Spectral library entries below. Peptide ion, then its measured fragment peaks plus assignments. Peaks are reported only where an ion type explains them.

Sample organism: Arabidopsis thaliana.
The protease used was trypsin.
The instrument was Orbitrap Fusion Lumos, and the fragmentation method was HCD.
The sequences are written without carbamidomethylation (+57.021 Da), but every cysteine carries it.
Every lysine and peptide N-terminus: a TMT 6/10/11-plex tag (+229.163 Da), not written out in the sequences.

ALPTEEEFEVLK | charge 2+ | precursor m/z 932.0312
peak_mz:120.081 | abundance:10 | id:imm F
peak_mz:230.171 | abundance:100 | id:whole tag
peak_mz:273.213 | abundance:24 | id:a1
peak_mz:301.208 | abundance:83 | id:b1
peak_mz:376.276 | abundance:61 | id:y1
peak_mz:386.297 | abundance:21 | id:a2
peak_mz:414.292 | abundance:59 | id:b2
peak_mz:489.361 | abundance:19 | id:y2
peak_mz:588.429 | abundance:16 | id:y3
peak_mz:717.472 | abundance:9 | id:y4
peak_mz:864.539 | abundance:8 | id:y5
peak_mz:870.472 | abundance:7 | id:b6
peak_mz:999.520 | abundance:8 | id:b7
peak_mz:1449.761 | abundance:11 | id:y10
Posterior probability: 99%